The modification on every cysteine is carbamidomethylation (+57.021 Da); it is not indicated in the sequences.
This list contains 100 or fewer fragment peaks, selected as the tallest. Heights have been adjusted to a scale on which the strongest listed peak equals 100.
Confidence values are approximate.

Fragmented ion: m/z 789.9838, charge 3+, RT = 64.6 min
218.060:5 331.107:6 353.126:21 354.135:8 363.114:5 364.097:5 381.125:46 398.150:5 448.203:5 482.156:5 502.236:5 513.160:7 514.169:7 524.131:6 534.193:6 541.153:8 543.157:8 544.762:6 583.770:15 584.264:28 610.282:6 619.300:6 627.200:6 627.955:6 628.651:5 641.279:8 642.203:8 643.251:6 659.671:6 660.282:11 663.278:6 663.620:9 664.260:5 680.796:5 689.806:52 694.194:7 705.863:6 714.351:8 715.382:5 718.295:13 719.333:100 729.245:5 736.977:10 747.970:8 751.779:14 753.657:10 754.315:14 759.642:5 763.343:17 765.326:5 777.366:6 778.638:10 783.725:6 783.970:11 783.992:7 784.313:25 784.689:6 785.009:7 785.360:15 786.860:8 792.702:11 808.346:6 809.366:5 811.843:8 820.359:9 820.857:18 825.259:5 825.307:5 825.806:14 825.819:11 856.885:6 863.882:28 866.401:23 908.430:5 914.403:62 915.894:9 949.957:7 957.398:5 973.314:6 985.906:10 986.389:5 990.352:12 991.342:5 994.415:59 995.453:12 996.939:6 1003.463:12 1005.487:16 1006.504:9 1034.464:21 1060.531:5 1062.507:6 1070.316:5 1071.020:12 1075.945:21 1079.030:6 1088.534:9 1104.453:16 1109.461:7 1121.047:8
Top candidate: CGYCTSNFPDYHFPCMVGR
Reliability: very strong, 99%
Error: -1.4 ppm
Cleavages seen: 13 of 18
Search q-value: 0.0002
Observed mass: 2366.930 Da
Marked peaks: 218.060 = b(2), 353.126 = a(3), 363.114 = b(3)-H2O, 381.125 = b(3), 502.236 = y(8)++, 513.160 = a(4), 541.153 = b(4), 583.770 = y(9)++, 641.279 = y(10)++, 642.203 = b(5), 660.282 = int(PDYHF), 663.278 = y(16)+++, 680.796 = y(11)-H2O++, 689.806 = y(11)++, 719.333 = y(6), 729.245 = b(6), 751.779 = b(12)++, 763.343 = y(12)++, 783.992 = precursor-H2O+++, 784.313 = precursor-NH3+++, 811.843 = y(13)-NH3++, 820.359 = y(13)++, 820.857 = y(13)++ iso1, 825.259 = b(7)-H2O, 825.307 = b(13)++, 863.882 = y(14)++, 866.401 = y(7), 914.403 = y(15)++, 973.314 = b(8)-NH3, 985.906 = y(16)-NH3++, 990.352 = b(8), 994.415 = y(16)++, 1003.463 = y(8), 1075.945 = y(17)++, 1104.453 = y(18)++

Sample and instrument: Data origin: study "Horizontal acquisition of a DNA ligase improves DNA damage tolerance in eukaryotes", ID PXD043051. Origin (species): Adineta vaga. Sample details: material: whole animal soluble protein extract. Protease for the digest: trypsin. MS instrument: timsTOF Pro.